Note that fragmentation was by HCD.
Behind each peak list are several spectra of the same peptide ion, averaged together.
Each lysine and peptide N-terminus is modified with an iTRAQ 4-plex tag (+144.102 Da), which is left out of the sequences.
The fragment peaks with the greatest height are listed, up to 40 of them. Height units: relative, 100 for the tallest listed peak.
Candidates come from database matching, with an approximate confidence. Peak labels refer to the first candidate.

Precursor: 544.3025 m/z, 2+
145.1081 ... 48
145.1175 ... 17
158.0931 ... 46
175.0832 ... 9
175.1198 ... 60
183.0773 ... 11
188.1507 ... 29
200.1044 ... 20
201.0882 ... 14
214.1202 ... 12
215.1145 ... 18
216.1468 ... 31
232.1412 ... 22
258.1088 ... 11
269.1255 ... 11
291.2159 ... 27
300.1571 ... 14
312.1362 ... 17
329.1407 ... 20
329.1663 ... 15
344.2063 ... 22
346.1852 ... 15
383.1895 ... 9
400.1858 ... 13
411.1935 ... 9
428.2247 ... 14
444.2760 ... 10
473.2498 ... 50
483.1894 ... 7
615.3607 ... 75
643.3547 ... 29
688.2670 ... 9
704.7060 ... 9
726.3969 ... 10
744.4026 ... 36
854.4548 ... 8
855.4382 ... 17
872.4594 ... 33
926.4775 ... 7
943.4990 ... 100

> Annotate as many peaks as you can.
145.11,intact tag
158.09,y1-NH3
175.12,y1
183.08,EA-H2O internal
188.15,a1
201.09,EA internal
214.12,VN internal
215.11,y2-NH3
216.15,b1
232.14,y2
258.11,QE internal
300.16,EAV internal
344.21,b2
346.19,y3
428.22,y4-NH3
473.25,b3
615.36,y6
643.35,b5
726.40,y7-H2O
744.40,y7
854.45,y8-H2O
855.44,y8-NH3
872.46,y8

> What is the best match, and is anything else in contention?
1. AQEAVVNGR (very strong, 99%)

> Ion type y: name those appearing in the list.
y1, y2, y3, y6, y7 and y8.

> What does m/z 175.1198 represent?
Assignment for m/z 175.1198: y1, i.e. the last residue (R), charge 1+.